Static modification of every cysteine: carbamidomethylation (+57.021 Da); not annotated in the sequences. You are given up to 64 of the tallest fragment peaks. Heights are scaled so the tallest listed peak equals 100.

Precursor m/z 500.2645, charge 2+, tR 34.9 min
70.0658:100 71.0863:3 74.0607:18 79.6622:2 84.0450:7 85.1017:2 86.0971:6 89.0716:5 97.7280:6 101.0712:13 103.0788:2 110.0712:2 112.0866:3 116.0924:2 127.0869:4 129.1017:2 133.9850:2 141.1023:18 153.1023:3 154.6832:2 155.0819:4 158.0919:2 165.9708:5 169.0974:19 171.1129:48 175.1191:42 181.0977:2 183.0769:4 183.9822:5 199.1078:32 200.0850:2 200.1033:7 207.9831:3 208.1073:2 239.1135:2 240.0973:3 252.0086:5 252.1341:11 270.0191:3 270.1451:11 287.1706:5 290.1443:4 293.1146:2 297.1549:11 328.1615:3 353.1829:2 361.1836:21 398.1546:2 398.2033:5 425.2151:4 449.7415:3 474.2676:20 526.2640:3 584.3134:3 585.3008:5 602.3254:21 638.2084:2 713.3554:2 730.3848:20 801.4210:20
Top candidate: TPAQQIADR (prob. 99%)
Calculated monoisotopic mass: 998.5145 Da
Mass error: -0.1 ppm
Measured neutral mass: 998.514 Da
Stretches of unproven order: none
Peak labels: 175.1191 = y1, 290.1443 = y2, 361.1836 = y3, 474.2676 = y4, 602.3254 = y5, 730.3848 = y6, 801.4210 = y7, 449.7415 = y8++, 199.1078 = b2, 270.1451 = b3, 398.2033 = b4, 526.2640 = b5, 158.0919 = y1-NH3, 584.3134 = y5-H2O, 585.3008 = y5-NH3, 713.3554 = y6-NH3, 181.0977 = b2-H2O, 252.1341 = b3-H2O, 74.0607 = a1, 171.1129 = a2, 141.1023 = int PA-CO, 169.0974 = int PA, 200.1033 = int AQ, 297.1549 = int PAQ, 328.1615 = int AQQ, 425.2151 = int PAQQ, 70.0658 = imm(P), 84.0450 = imm(Q-NH3), 86.0971 = imm(L/I), 101.0712 = imm(Q), 112.0866 = imm(R-NH3)

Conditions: The sample is from Chlamydomonas reinhardtii. Methanol/ammonium acetate precipitation, DTT reduction, iodoacetamide alkylation, trypsin digestion; nanoLC (C18, 160 min gradient) on Q Exactive Plus, positive mode DDA, HCD top10. Proteins were proteolysed with trypsin.